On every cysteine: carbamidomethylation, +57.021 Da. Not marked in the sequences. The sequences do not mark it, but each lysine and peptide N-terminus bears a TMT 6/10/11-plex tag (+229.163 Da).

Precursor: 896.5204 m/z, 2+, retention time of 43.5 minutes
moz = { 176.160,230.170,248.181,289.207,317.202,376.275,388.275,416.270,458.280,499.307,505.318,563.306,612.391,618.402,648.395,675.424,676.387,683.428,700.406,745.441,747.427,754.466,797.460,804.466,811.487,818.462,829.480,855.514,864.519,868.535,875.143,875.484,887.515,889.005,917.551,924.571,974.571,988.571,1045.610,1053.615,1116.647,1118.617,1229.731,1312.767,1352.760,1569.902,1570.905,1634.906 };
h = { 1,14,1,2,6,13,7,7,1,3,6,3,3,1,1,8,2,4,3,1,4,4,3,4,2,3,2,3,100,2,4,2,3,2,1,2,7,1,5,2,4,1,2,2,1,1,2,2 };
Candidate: SVM[Oxidation]LAAGLEGIEK
Certainty: 99%
Theoretical neutral mass: 1791.0218 Da | Mass error: +2.5 ppm | Bonds covered: 12 of 12
Annotated peaks: tag ion = 230.17 | a1 = 289.21 | b1 = 317.20 | y1 = 376.28 | a2 = 388.28 | b2 = 416.27 | b3-CH4SO = 499.31 | y2 = 505.32 | b3 = 563.31 | b4-CH4SO = 612.39 | y3 = 618.40 | a4 = 648.40 | y4 = 675.42 | b4 = 676.39 | b5-CH4SO = 683.43 | b5 = 747.43 | b6-CH4SO = 754.47 | y5 = 804.47 | b7-CH4SO = 811.49 | b6 = 818.46 | parent-CH4SO^2+ = 864.52 | b7 = 875.48 | parent-H2O^2+ = 887.52 | y6 = 917.55 | b8-CH4SO = 924.57 | y7 = 974.57 | b8 = 988.57 | y8 = 1045.61 | b9-CH4SO = 1053.62 | y9 = 1116.65 | y10 = 1229.73 | y11-CH4SO = 1312.77 | b12-CH4SO = 1352.76

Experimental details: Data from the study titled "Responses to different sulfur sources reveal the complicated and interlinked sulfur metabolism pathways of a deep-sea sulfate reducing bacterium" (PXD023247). The material is from Oceanidesulfovibrio marinus. Recorded for this sample: run type: fraction series; strain: CS1; material: cells. Protein cleavage by trypsin. The fragmentation method was HCD, and the measurements were made on Q Exactive Plus.